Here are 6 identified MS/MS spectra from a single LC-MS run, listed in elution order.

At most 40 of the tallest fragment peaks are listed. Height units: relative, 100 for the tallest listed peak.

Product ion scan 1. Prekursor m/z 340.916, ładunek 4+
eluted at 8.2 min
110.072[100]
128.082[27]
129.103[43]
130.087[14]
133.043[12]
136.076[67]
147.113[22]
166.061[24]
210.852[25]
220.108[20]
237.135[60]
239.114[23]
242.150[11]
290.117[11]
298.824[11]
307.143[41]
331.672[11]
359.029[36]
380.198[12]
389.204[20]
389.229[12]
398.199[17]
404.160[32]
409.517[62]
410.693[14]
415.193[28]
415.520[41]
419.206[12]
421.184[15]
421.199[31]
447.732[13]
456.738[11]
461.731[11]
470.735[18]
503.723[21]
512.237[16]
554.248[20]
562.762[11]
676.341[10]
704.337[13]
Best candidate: VHTGERPYNC[Carbamidomethyl]K
Confidence: 99%
Modified residues: carbamidomethylation on C10 | Molecular formula: C57H89N19O18S | Intensity explained: 64% | Precursor neutral mass: 1359.635 Da
Fragment ions:
- y1+, 147.11
- y2+, 307.14
- y3+, 421.18
- y6++, 419.21
- y8++, 512.24
- y9++, 562.76
- y10+++, 421.20
- b2+, 237.14
- b7++, 389.20
- b8++, 470.74
- y1-H2O+, 129.10
- y1-NH3+, 130.09
- y2-NH3+, 290.12
- y3-NH3+, 404.16
- y6-NH3++, 410.69
- y8-NH3++, 503.72
- y9-NH3++, 554.25
- b6-H2O++, 331.67
- b7-H2O++, 380.20
- b8-H2O++, 461.73
- int. HT, 239.11
- imm(H), 110.07
- imm(C(cam)), 133.04
- imm(Y), 136.08

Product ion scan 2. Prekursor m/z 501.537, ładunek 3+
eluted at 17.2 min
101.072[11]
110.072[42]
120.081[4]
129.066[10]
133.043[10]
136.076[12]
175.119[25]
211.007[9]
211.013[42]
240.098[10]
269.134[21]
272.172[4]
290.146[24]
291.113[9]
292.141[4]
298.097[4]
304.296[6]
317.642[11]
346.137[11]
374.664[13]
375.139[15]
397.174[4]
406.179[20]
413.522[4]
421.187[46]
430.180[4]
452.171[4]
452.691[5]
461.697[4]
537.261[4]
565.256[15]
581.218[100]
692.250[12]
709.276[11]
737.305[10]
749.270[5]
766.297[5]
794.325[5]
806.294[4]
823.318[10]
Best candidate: GPHC[Carbamidomethyl]LN[Deamidated]GGQC[Carbamidomethyl]MDR
Confidence: 99%
Modified residues: carbamidomethylation on C4, deamidation on N6 and carbamidomethylation on C10 | Molecular formula: C57H91N21O21S3 | Intensity explained: 69% | Protein's organism: Homo sapiens | Precursor neutral mass: 1501.589 Da
Fragment ions:
- y1+, 175.12
- y2+, 290.15
- y3+, 421.19
- y4+, 581.22
- y4++, 291.11
- y5+, 709.28
- y6+, 766.30
- y7+, 823.32
- b3+, 292.14
- b4+, 452.17
- b5+, 565.26
- b7+, 737.31
- b8+, 794.33
- b9++, 461.70
- y5-NH3+, 692.25
- y5-H2O++, 346.14
- y6-NH3+, 749.27
- y6-NH3++, 375.14
- y7-NH3+, 806.29
- b9-H2O++, 452.69
- a5+, 537.26
- int. HC[Carbamidomethyl], 298.10
- imm(Q), 101.07
- imm(H), 110.07
- imm(C(cam)), 133.04

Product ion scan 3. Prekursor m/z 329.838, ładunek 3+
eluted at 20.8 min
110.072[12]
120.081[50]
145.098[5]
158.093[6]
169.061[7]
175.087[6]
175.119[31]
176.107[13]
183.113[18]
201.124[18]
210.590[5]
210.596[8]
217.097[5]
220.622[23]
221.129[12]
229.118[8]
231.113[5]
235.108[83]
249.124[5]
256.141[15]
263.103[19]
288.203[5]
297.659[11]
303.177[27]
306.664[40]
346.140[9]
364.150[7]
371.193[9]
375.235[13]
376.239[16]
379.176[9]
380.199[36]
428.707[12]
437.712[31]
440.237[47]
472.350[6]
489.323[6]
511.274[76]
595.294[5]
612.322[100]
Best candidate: LDFTAHQR
Confidence: 99%
Modified residues: none | Molecular formula: C43H66N14O13 | Intensity explained: 85% | Precursor neutral mass: 986.492 Da
Fragment ions:
- y1+, 175.12
- y2+, 303.18
- y3+, 440.24
- y3++, 220.62
- y4+, 511.27
- y4++, 256.14
- y5+, 612.32
- y5++, 306.66
- y6++, 380.20
- y7++, 437.71
- b2+, 229.12
- y1-NH3+, 158.09
- y5-NH3+, 595.29
- y5-H2O++, 297.66
- y6-H2O++, 371.19
- y7-H2O++, 428.71
- a2+, 201.12
- int. FT-CO, 221.13
- int. FT-H2O, 231.11
- int. DF-CO, 235.11
- int. FT, 249.12
- int. DF, 263.10
- int. DFT-H2O, 346.14
- int. DFT, 364.15
- imm(H), 110.07
- imm(F), 120.08

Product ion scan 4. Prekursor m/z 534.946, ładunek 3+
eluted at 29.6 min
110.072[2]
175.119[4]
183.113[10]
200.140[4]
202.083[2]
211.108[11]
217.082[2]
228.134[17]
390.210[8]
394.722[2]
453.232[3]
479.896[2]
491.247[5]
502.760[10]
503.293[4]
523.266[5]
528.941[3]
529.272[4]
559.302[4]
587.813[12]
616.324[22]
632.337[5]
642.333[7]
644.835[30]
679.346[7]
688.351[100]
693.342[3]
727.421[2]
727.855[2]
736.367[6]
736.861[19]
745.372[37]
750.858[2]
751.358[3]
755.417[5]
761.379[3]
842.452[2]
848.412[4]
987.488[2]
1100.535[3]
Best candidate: LNSGGGLSEELGSARR
Confidence: 99%
Modified residues: none | Molecular formula: C64H111N23O25 | Intensity explained: 79% | Protein's organism: Homo sapiens | Precursor neutral mass: 1601.816 Da
Fragment ions:
- y1+, 175.12
- y7++, 394.72
- y9++, 502.76
- y10++, 559.30
- y11++, 587.81
- y12++, 616.32
- y13++, 644.84
- y14++, 688.35
- y15++, 745.37
- b2+, 228.13
- y9-NH3+, 987.49
- y14-H2O++, 679.35
- y15-H2O++, 736.37
- y15-NH3++, 736.86
- b2-NH3+, 211.11
- a2+, 200.14
- precursor-H2O+++, 528.94
- precursor-NH3+++, 529.27
- int. NS, 202.08
- int. SE, 217.08

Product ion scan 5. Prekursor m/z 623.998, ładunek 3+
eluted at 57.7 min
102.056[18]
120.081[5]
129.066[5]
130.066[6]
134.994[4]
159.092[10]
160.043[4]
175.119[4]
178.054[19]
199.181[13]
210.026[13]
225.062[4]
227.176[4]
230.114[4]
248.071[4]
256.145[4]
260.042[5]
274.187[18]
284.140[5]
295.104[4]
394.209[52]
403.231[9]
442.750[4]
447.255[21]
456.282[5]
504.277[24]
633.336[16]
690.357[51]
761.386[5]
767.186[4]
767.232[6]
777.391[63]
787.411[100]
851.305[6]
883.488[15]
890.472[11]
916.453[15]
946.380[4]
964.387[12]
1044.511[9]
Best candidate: LITQLEQGAEPWTEVR
Confidence: 99%
Modified residues: none | Molecular formula: C83H132N22O27 | Intensity explained: 62% | Protein's organism: Homo sapiens | Precursor neutral mass: 1868.972 Da
Fragment ions:
- y1+, 175.12
- y2+, 274.19
- y3+, 403.23
- y4+, 504.28
- y5+, 690.36
- y6+, 787.41
- y6++, 394.21
- y7+, 916.45
- y9+, 1044.51
- b2+, 227.18
- b4+, 456.28
- b8+, 883.49
- a2+, 199.18
- int. GA, 129.07
- int. TQ, 230.11
- int. PW-CO, 256.15
- int. PW, 284.14
- imm(E), 102.06
- imm(W), 159.09

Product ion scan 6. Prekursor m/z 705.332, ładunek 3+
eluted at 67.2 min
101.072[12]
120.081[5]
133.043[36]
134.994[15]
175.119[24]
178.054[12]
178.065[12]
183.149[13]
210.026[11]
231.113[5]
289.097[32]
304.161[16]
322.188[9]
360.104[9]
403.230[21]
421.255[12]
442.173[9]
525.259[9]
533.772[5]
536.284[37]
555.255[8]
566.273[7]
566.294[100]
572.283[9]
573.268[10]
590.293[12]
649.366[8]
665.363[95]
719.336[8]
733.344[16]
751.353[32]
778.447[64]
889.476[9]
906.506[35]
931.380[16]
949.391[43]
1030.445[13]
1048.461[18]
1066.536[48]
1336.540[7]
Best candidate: QFNSIEDDVC[Carbamidomethyl]QLVYVER
Confidence: 99%
Modified residues: carbamidomethylation on C10 | Molecular formula: C91H140N24O32S | Intensity explained: 76% | Protein's organism: Homo sapiens | Precursor neutral mass: 2112.974 Da
Fragment ions:
- y1+, 175.12
- y2+, 304.16
- y3+, 403.23
- y4+, 566.29
- y5+, 665.36
- y6+, 778.45
- y7+, 906.51
- y8+, 1066.54
- y8++, 533.77
- b5+, 590.29
- b6+, 719.34
- b8+, 949.39
- b9+, 1048.46
- b11+, 1336.54
- y7-NH3+, 889.48
- y8-NH3++, 525.26
- b5-H2O+, 572.28
- b5-NH3+, 573.27
- b8-H2O+, 931.38
- b9-H2O+, 1030.45
- a1+, 101.07
- int. C[Carbamidomethyl]Q, 289.10
- int. EDD, 360.10
- imm(F), 120.08
- imm(C(cam)), 133.04

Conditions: The sample is from Homo sapiens. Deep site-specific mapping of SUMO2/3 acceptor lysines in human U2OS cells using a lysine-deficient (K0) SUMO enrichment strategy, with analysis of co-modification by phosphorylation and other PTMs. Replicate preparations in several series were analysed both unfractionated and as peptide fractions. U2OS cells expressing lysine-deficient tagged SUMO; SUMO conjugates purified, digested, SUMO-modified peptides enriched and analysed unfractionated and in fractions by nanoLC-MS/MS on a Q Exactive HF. Sample conditions: strain: U2OS; material: cells; method: Q Exactive HF; fraction: F3. The digesting enzyme was trypsin. The fragments were produced by HCD.